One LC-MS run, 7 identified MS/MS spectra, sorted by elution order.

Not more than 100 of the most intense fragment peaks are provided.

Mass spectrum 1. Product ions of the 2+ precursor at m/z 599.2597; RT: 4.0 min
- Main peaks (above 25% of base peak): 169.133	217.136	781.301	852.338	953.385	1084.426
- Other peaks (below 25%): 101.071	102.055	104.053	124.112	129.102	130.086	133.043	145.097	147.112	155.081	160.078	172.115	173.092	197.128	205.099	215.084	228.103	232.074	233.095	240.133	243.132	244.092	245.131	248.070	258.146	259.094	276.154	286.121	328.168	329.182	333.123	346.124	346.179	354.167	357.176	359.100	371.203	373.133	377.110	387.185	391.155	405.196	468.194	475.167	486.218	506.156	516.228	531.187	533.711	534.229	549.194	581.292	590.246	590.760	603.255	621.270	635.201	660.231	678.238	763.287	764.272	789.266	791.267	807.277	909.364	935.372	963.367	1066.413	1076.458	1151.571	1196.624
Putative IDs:
#1 IMTAC[+57.0215]SEEEK: almost certain, 99%
Modifications: carbamidomethylation on C5; Precursor error: -0.4 ppm; Share of listed intensity explained: 75%; Backbone bonds with an ion: 8 of 9; Precursor neutral mass: 1196.505 Da
Peak labels: 102.055 -> imm. E, 104.053 -> imm. M, 129.102 -> y1-H2O, 130.086 -> y1-NH3, 133.043 -> imm. C(cam), 145.097 -> int TA-CO, 147.112 -> y1, 155.081 -> int TA-H2O, 173.092 -> int TA, 205.099 -> int MT-CO, 215.084 -> int MT-H2O, 217.136 -> a2, 232.074 -> int AC[+57.0215], 233.095 -> int MT, 245.131 -> b2, 248.070 -> int C[+57.0215]S, 258.146 -> y2-H2O, 259.094 -> int EE, 276.154 -> y2, 328.168 -> b3-H2O, 333.123 -> int TAC[+57.0215], 346.124 -> int SEE, 346.179 -> b3, 359.100 -> int C[+57.0215]SE-H2O, 377.110 -> int C[+57.0215]SE, 387.185 -> y3-H2O, 391.155 -> y6 2+, 405.196 -> y3, 468.194 -> y8-H2O 2+, 475.167 -> int SEEE, 506.156 -> int C[+57.0215]SEE, 516.228 -> y4-H2O, 533.711 -> y9-H2O 2+, 603.255 -> y5-H2O, 621.270 -> y5, 763.287 -> y6-H2O, 764.272 -> y6-NH3, 781.301 -> y6, 852.338 -> y7, 935.372 -> y8-H2O, 953.385 -> y8, 1066.413 -> y9-H2O, 1084.426 -> y9

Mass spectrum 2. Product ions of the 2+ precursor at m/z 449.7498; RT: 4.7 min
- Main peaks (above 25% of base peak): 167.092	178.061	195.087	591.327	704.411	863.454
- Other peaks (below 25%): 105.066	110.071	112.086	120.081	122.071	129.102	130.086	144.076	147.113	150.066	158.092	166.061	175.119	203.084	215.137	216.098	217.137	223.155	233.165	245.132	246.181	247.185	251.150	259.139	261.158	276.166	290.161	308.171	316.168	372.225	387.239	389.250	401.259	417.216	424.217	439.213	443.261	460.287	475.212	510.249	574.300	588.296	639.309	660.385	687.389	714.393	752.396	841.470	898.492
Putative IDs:
#1 GHLMAITR: almost certain, 99%
Modifications: none; Precursor error: -0.5 ppm; Share of listed intensity explained: 79%; Backbone bonds with an ion: 7 of 7; Precursor neutral mass: 897.485 Da
Peak labels: 110.071 -> imm. H, 112.086 -> imm. R-NH3, 158.092 -> y1-NH3, 167.092 -> a2, 175.119 -> y1, 195.087 -> b2, 203.084 -> int MA, 215.137 -> int IT, 217.137 -> int LM-CO, 223.155 -> int HL-CO, 245.132 -> int LM, 251.150 -> int HL, 259.139 -> y2-NH3, 276.166 -> y2, 290.161 -> b3-H2O, 308.171 -> b3, 316.168 -> int LMA, 372.225 -> y3-NH3, 389.250 -> y3, 417.216 -> int MAIT, 439.213 -> b4, 443.261 -> y4-NH3, 460.287 -> y4, 510.249 -> b5, 574.300 -> y5-NH3, 591.327 -> y5, 687.389 -> y6-NH3, 704.411 -> y6, 841.470 -> y7, 898.492 -> parent

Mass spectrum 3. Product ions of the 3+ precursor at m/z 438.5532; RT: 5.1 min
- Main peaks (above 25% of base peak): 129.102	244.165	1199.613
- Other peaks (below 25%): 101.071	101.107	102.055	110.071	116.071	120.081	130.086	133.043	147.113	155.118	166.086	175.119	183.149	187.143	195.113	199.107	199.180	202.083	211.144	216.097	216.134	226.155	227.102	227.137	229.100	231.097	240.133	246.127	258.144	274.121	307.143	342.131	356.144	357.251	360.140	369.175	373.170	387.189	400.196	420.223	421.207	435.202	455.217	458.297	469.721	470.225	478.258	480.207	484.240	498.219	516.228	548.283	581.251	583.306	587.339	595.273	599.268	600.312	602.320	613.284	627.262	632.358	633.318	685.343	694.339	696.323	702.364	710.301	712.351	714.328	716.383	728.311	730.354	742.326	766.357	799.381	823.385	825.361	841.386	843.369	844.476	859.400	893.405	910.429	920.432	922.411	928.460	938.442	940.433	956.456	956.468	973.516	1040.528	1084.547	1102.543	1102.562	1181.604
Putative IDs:
#1 C[+57.0215]LIQNHLC[+57.0215]QK: almost certain, 99%
Modifications: carbamidomethylation on C1 and carbamidomethylation on C8; Precursor error: -0.2 ppm; Share of listed intensity explained: 23%; Backbone bonds with an ion: 6 of 9; Precursor neutral mass: 1312.638 Da
Peak labels: 101.071 -> imm. Q, 101.107 -> imm. K, 110.071 -> imm. H, 129.102 -> y1-H2O, 130.086 -> y1-NH3, 133.043 -> a1, 147.113 -> y1, 246.127 -> a2, 258.144 -> y2-NH3, 274.121 -> b2, 400.196 -> y6 2+, 435.202 -> y3, 548.283 -> y4, 685.343 -> y5, 766.357 -> b6, 799.381 -> y6, 910.429 -> y7-NH3, 1040.528 -> y8

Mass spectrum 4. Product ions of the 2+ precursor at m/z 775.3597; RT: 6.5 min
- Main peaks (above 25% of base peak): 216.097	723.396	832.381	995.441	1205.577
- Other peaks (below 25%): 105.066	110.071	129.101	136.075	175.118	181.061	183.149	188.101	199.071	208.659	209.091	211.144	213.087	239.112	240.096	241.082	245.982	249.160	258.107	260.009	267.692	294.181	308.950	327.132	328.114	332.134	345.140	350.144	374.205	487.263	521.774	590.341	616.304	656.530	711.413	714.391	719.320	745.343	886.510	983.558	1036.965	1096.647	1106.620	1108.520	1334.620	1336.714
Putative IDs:
#1 SQEPIYSEEASGPR: almost certain, 99%
Modifications: none; Precursor error: -0.5 ppm; Share of listed intensity explained: 70%; Backbone bonds with an ion: 9 of 13; Precursor neutral mass: 1548.705 Da
Peak labels: 136.075 -> imm. Y, 175.118 -> y1, 183.149 -> int PI-CO, 188.101 -> a2, 199.071 -> b2-NH3, 211.144 -> int PI, 216.097 -> b2, 240.096 -> int QE-H2O, 258.107 -> int QE, 327.132 -> b3-H2O, 328.114 -> b3-NH3, 345.140 -> b3, 374.205 -> int PIY, 487.263 -> y5, 616.304 -> y6, 719.320 -> int PIYSEE, 745.343 -> y7, 832.381 -> y8, 995.441 -> y9, 1108.520 -> y10, 1205.577 -> y11, 1334.620 -> y12

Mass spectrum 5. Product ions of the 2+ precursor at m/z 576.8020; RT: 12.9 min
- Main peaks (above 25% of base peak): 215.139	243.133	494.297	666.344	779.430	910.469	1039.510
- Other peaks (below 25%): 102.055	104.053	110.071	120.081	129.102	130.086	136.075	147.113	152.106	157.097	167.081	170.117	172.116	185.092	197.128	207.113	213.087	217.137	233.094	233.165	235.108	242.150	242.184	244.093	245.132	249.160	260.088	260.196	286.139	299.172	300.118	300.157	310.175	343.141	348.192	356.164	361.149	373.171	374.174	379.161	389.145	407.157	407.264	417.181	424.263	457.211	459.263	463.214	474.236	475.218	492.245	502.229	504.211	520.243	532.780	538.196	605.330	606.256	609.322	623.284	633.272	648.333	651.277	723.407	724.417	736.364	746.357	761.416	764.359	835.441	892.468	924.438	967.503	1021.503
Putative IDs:
#1 LEMLGDSFLK: almost certain, 99%
Modifications: none; Precursor error: -0.2 ppm; Share of listed intensity explained: 83%; Backbone bonds with an ion: 9 of 9; Precursor neutral mass: 1151.589 Da
Peak labels: 102.055 -> imm. E, 104.053 -> imm. M, 120.081 -> imm. F, 129.102 -> y1-H2O, 130.086 -> y1-NH3, 147.113 -> y1, 207.113 -> int SF-CO, 215.139 -> a2, 217.137 -> int ML-CO, 235.108 -> int SF, 242.184 -> y2-H2O, 243.133 -> b2, 245.132 -> int ML, 260.088 -> int GDS, 260.196 -> y2, 286.139 -> int LGD, 348.192 -> int SFL, 356.164 -> b3-H2O, 373.171 -> int LGDS, 374.174 -> b3, 407.157 -> int GDSF, 407.264 -> y3, 417.181 -> int MLGD, 494.297 -> y4, 609.322 -> y5, 648.333 -> y6-H2O, 666.344 -> y6, 761.416 -> y7-H2O, 779.430 -> y7, 910.469 -> y8, 1021.503 -> y9-H2O, 1039.510 -> y9

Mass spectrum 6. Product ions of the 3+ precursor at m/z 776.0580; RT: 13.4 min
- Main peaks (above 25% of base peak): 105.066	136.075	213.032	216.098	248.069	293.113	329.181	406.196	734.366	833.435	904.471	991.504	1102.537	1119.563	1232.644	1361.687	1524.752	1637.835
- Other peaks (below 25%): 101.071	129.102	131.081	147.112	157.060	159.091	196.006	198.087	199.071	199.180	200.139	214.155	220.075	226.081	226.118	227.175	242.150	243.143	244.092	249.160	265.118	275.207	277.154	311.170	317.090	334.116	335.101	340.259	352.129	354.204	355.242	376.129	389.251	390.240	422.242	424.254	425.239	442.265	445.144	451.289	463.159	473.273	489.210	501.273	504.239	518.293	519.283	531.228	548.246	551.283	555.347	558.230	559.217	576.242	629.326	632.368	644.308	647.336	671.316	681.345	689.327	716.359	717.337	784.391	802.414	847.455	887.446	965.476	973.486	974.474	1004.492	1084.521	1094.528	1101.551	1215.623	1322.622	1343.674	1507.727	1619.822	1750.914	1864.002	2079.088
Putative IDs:
#1 SC[+57.0215]SQLLLYELQSAVSEENKK: almost certain, 99%
Modifications: carbamidomethylation on C2; Precursor error: -0.0 ppm; Share of listed intensity explained: 82%; Backbone bonds with an ion: 18 of 19; Precursor neutral mass: 2325.152 Da
Peak labels: 101.071 -> imm. Q, 129.102 -> y1-H2O, 136.075 -> imm. Y, 147.112 -> y1, 198.087 -> int SQ-H2O, 199.180 -> int LL-CO, 214.155 -> int QL-CO, 216.098 -> int SQ, 220.075 -> a2, 226.081 -> int EN-H2O, 227.175 -> int LL, 242.150 -> int QL, 243.143 -> int NK, 244.092 -> int EN, 248.069 -> b2, 249.160 -> int LY-CO, 265.118 -> int YE-CO, 275.207 -> y2, 277.154 -> int LY, 293.113 -> int YE, 311.170 -> int SQL-H2O, 317.090 -> b3-H2O, 329.181 -> int SQL, 335.101 -> b3, 340.259 -> int LLL, 376.129 -> int C[+57.0215]SQ, 389.251 -> y3, 390.240 -> int LLY, 406.196 -> int LYE, 442.265 -> int SQLL, 463.159 -> b4, 489.210 -> int C[+57.0215]SQL, 518.293 -> y4, 519.283 -> int LLYE, 548.246 -> a5, 551.283 -> y10-H2O 2+, 558.230 -> b5-H2O, 559.217 -> b5-NH3, 576.242 -> b5, 629.326 -> y5-H2O, 647.336 -> y5, 671.316 -> b6-H2O, 681.345 -> y12 2+, 689.327 -> b6, 716.359 -> y6-H2O, 717.337 -> y6-NH3, 734.366 -> y6, 802.414 -> b7, 833.435 -> y7, 887.446 -> y8-NH3, 904.471 -> y8, 965.476 -> b8, 973.486 -> y9-H2O, 974.474 -> y9-NH3, 991.504 -> y9, 1101.551 -> y10-H2O, 1102.537 -> y10-NH3, 1119.563 -> y10, 1215.623 -> y11-NH3, 1232.644 -> y11, 1343.674 -> y12-H2O, 1361.687 -> y12, 1507.727 -> y13-NH3, 1524.752 -> y13, 1619.822 -> y14-H2O, 1637.835 -> y14, 1750.914 -> y15, 1864.002 -> y16, 2079.088 -> y18

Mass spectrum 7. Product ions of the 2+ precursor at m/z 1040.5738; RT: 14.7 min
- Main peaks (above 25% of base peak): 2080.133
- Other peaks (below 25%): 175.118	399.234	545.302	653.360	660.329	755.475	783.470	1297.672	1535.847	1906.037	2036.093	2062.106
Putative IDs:
#1 RLETVALPLQGLEDLAADR: highly likely, 90%
Modifications: none; Precursor error: +0.3 ppm; Share of listed intensity explained: 90%; Backbone bonds with an ion: 5 of 18; Precursor neutral mass: 2079.133 Da
Peak labels: 175.118 -> y1, 399.234 -> b3, 545.302 -> y5, 653.360 -> b6-NH3, 660.329 -> y6, 755.475 -> a7, 783.470 -> b7, 1297.672 -> y12, 1535.847 -> b14, 1906.037 -> b18, 2080.133 -> parent

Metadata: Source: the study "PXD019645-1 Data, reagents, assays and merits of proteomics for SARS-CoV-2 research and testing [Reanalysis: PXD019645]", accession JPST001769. Proteolysis: trypsin. Acquisition instrument: Orbitrap Fusion Lumos.